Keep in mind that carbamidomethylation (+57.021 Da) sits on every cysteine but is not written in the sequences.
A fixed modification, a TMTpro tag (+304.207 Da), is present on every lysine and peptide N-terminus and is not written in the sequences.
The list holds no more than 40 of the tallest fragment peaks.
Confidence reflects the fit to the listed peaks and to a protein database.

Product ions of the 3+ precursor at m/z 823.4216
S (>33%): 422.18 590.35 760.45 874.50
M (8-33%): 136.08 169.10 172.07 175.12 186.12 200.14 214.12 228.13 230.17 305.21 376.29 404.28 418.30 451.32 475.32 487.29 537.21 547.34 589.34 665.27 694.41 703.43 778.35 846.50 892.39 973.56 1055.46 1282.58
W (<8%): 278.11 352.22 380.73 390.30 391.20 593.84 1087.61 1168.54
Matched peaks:
136.08,immonium Y
172.07,internal-GN
175.12,y1
186.12,internal-NV-CO
200.14,internal-NL-CO
214.12,internal-NV
228.13,internal-NL
278.11,internal-YN
305.21,tag ion
376.29,a1
391.20,internal-NLY
404.28,b1
422.18,y3
475.32,b2
537.21,y4
590.35,b3
665.27,y5
703.43,b4
760.45,b5
778.35,y6
846.50,a6
874.50,b6
892.39,y7
973.56,b7
1055.46,y8
1087.61,b8
1168.54,y9
1282.58,y10
Candidate sequences: {"VADLGNVNVNLYNLQDSCR": 0.99}
Mods: only the fixed ones | Calculated monoisotopic mass: 2467.2450 Da | Explained intensity: 83% | Source protein: Guanidino acid hydrolase, mitochondrial (Agmat, Q0D2L3) | Position in protein: 122-140 | Precursor neutral mass: 2467.243 Da

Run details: This one is from Rattus norvegicus. Sample details: strain: Wistar (RjHan:WI), male; material: liver; fraction: 2. Cleavage enzyme: trypsin. These are HCD spectra acquired on Q Exactive HF.